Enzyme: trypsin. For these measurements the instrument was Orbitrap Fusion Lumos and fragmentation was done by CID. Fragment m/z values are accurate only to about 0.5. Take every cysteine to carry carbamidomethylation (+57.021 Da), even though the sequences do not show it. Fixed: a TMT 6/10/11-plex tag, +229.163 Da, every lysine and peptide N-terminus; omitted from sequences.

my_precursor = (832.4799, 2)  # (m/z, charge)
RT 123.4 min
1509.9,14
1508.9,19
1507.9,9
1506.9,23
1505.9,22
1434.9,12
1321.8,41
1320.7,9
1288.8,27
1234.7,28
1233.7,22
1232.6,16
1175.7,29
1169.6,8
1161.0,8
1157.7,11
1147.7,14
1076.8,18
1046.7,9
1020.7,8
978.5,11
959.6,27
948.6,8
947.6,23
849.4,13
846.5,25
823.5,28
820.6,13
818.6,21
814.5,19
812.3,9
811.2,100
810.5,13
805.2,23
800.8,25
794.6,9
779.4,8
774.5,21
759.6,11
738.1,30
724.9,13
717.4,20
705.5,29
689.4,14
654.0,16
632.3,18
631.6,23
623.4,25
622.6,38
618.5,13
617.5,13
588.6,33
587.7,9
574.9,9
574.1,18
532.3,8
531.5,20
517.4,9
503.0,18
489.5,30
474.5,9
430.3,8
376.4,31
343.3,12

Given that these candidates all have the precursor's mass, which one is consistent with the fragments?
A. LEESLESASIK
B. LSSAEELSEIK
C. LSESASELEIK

Choice B (LSSAEELSEIK). b and y ions that find a matching peak: 7 for A, 23 for B and 14 for C.

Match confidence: 99%
Marked peaks: 343.3 -> b1 | 376.4 -> y1 | 430.3 -> b2 | 474.5 -> y6²⁺ | 489.5 -> y2 | 517.4 -> b3 | 588.6 -> b4 | 618.5 -> y3 | 705.5 -> y4 | 717.4 -> b5 | 818.6 -> y5 | 823.5 -> precursor-H2O²⁺ | 846.5 -> b6 | 947.6 -> y6 | 948.6 -> y6 13C | 959.6 -> b7 | 1046.7 -> b8 | 1076.8 -> y7 | 1147.7 -> y8 | 1157.7 -> b9-H2O | 1175.7 -> b9 | 1234.7 -> y9 | 1288.8 -> b10 | 1321.8 -> y10